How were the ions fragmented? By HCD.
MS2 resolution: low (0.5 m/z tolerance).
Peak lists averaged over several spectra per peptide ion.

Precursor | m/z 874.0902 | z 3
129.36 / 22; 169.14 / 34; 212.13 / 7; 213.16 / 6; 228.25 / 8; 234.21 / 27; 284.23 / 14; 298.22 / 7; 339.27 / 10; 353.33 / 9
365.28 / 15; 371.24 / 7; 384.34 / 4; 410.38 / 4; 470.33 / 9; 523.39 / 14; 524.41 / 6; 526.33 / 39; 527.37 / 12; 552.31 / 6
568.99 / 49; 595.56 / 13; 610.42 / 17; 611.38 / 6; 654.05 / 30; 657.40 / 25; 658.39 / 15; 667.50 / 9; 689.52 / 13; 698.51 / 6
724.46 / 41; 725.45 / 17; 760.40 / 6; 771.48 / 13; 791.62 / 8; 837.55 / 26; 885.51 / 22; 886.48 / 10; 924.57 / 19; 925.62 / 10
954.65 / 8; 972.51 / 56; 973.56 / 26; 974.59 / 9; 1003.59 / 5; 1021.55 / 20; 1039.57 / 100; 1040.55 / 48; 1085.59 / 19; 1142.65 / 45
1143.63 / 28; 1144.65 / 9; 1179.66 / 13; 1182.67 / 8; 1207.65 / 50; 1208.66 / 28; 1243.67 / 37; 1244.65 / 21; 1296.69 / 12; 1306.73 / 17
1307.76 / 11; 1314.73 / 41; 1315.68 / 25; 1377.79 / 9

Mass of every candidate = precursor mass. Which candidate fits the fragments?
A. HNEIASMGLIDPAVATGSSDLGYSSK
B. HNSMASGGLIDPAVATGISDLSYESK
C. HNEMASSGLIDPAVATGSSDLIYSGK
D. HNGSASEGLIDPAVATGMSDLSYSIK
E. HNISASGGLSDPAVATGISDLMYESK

Which one? E, HNISASGGLSDPAVATGISDLMYESK. The number of matched b and y ions is 5 for A, 6 for B, 3 for C, 2 for D and 24 for E.

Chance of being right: 0.99
Peak labels:
y2	234.21
b3	365.28
b5	523.39
b5 isotope	524.41
y4	526.33
y4 isotope	527.37
b12++	568.99
b13-H2O++	595.56
b6	610.42
b6 isotope	611.38
b14++	654.05
y5	657.40
b7	667.50
b15++	689.52
y13-H2O++	698.51
b8	724.46
b8 isotope	725.45
y15++	791.62
b9	837.55
y7	885.51
y7 isotope	886.48
b10	924.57
b10 isotope	925.62
y8-H2O	954.65
y8	972.51
y8 isotope	973.56
b11-H2O	1021.55
b11	1039.57
b11 isotope	1040.55
y9	1085.59
y10	1142.65
y10 isotope	1143.63
b13	1207.65
b13 isotope	1208.66
y11	1243.67
y11 isotope	1244.65
y12-H2O	1296.69
b14	1306.73
b14 isotope	1307.76
y12	1314.73
y12 isotope	1315.68
b15	1377.79